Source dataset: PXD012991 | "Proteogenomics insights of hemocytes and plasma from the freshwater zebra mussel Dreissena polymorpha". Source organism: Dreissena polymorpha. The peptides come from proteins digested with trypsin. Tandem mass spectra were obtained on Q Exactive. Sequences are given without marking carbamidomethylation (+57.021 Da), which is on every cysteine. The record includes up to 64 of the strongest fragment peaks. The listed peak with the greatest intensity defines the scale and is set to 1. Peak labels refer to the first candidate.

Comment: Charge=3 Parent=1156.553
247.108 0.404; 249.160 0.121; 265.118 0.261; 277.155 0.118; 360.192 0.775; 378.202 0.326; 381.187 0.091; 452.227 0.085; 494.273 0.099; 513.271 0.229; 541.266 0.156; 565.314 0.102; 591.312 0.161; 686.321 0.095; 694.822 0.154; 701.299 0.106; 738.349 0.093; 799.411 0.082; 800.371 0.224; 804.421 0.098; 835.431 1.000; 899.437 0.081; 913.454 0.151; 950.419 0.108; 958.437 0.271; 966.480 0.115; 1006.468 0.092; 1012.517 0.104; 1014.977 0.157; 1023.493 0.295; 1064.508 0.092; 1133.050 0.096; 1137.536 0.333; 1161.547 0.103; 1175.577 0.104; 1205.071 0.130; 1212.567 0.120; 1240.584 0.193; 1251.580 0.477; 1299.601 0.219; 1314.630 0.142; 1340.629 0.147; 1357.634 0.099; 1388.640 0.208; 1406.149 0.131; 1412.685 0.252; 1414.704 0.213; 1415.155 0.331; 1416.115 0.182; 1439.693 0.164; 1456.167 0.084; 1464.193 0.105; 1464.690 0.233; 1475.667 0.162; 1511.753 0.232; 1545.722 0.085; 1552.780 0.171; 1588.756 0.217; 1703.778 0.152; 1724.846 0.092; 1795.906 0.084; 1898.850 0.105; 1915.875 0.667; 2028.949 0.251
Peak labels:
247.11: b2-H2O
249.16: int(LY-CO)
265.12: b2
277.16: int(LY)
360.19: b3-H2O
378.20: b3
381.19: int(SGHV)
452.23: int(LSHN)
513.27: a4
541.27: b4
591.31: y5
694.82: y12(2+)
835.43: y7
958.44: y17(2+)
966.48: y8
1006.47: y9-NH3
1014.98: y18(2+)
1023.49: y9
1064.51: y19(2+)
1133.05: y20(2+)
1137.54: y10
1161.55: y21(2+)
1205.07: y22(2+)
1240.58: y23(2+)
1251.58: y11
1340.63: b12
1357.63: y25(2+)
1388.64: y12
1406.15: y26-NH3(2+)
1439.69: b13
1464.19: y27(2+)
1464.69: y27(2+) 13C
1475.67: y13
1545.72: y28(2+)
1552.78: b14
1588.76: y14
1703.78: y15
1898.85: y17-NH3
1915.88: y17
2028.95: y18
Plausible peptides:
1. YTLYVNSFASGHVLPDDLSHNNGMPFSTIDR 99%
Modifications: none | Chemical formula: C154H227N41O49S | Backbone bonds with an ion: 21 of 30 | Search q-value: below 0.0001 | Taxon: Dreissena polymorpha | Residues whose order the peaks leave open: Y1-T2, V5-N6, S7-F8, P15-D16, P25-F26, S27-R31